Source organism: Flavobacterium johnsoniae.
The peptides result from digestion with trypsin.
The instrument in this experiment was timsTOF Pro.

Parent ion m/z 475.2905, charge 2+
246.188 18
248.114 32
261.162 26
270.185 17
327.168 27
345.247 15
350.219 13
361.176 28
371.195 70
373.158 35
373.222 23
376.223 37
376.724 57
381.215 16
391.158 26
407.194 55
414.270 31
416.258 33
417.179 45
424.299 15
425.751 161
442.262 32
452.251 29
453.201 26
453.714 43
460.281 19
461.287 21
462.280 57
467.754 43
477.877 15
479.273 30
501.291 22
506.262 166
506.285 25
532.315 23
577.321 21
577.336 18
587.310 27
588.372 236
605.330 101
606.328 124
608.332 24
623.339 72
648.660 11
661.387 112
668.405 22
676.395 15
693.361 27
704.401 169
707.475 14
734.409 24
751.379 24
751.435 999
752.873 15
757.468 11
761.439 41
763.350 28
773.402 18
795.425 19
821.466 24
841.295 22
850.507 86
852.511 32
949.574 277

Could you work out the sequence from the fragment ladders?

Neutral mass 948.566 Da (precursor m/z 475.2905, 2+).

Stepping through the y ions from the C-terminus, beginning from water plus a proton (19.018):
y 345.247: +326.229 = unidentified residues
y 460.281: +115.034 = D
y 588.372: +128.091 = K
y 751.435: +163.063 = Y
y 850.507: +99.072 = V
MH+ minus the last y ion: 99.07 = V

b ladder (N-terminus first), start = proton (1.007):
b 605.330: +604.323 = unidentified residues
b 704.401: +99.071 = V
Delta (MH+ - H2O - last b): 227.16 = a gap consistent with K + V

These steps get as far as VVYKDV(227.16 Da), leaving the gaps open.

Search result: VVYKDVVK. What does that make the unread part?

VK weighs 227.163, for the gap of 227.16.
Total: 948.564 Da calculated, 948.566 Da from the precursor.

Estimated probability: 99%
Ions assigned: y3 345.247; y6^2 376.223; internal YKD 407.194; y7^2 425.751; y4-H2O 442.262; y4 460.281; internal VYKD 506.262; a5 577.336; b5-H2O 587.310; y5 588.372; b5 605.330; b6 704.401; y6-NH3 734.409; y6 751.435; y7 850.507; precursor 949.574